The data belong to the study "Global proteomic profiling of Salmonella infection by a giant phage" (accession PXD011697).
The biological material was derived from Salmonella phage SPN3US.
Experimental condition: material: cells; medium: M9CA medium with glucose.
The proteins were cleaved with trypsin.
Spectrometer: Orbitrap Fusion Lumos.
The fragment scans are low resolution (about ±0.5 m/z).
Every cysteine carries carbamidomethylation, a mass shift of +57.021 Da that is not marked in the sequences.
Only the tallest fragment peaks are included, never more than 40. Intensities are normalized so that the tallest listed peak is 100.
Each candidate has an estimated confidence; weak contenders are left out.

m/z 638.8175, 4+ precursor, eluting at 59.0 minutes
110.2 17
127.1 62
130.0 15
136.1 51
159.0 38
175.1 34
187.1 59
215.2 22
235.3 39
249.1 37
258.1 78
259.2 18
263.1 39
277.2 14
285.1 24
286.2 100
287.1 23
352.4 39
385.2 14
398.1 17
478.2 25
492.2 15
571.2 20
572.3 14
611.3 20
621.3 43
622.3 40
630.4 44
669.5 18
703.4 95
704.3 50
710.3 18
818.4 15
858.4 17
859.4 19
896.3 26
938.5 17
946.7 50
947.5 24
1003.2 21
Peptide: VWVYITGVTDHHQNAQPQTMAR [good, 90%]
PTMs: none
Formula: C112H170N34O33S
Calculated mass: 2551.2390 Da
Mass error: +0.7 ppm
Measured neutral mass: 2551.241 Da
Stretches of unproven order: V1-W2, G7-D10, H11-Q16, P17-Q18, T19-A21
Fragment assignments: 110.2 immonium H, 136.1 immonium Y, 159.0 immonium W, 175.1 y1, 258.1 a2, 286.2 b2, 352.4 y6²⁺, 385.2 b3, 478.2 y4, 703.4 y6, 704.3 y6 13C, 710.3 y12²⁺, 858.4 y15-H2O²⁺, 896.3 y16²⁺, 946.7 y17²⁺, 1003.2 y18²⁺